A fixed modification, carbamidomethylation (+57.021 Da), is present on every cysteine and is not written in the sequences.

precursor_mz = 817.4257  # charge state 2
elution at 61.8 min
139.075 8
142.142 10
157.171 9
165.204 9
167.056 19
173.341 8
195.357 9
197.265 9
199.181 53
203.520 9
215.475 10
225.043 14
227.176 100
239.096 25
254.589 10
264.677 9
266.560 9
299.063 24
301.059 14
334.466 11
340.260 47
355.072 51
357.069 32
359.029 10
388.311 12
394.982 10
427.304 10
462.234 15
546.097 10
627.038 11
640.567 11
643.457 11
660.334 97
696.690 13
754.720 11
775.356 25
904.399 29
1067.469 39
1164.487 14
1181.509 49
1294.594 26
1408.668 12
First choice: LLLLNYEDPTSNNK
Assignment confidence: 0.99
Other candidates: none
Theoretical neutral mass: 1632.8359 Da
Mass error: +0.6 ppm
Cleavages seen: 8 of 13
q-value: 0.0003
Taxon: Plasmodium berghei
Measured neutral mass: 1632.837 Da
Stretches of unproven order: P9-T10, S11-K14
Peak annotations: 199.181 [a2]; 227.176 [b2]; 340.260 [b3]; 462.234 [y4]; 660.334 [y6]; 775.356 [y7]; 904.399 [y8]; 1067.469 [y9]; 1164.487 [y10-NH3]; 1181.509 [y10]; 1294.594 [y11]

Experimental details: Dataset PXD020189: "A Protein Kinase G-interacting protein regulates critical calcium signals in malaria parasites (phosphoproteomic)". The sample analysed here came from Plasmodium berghei ANKA. Conditions of this sample: strain: ANKA. Digested with trypsin. These spectra were measured on Orbitrap Fusion Lumos.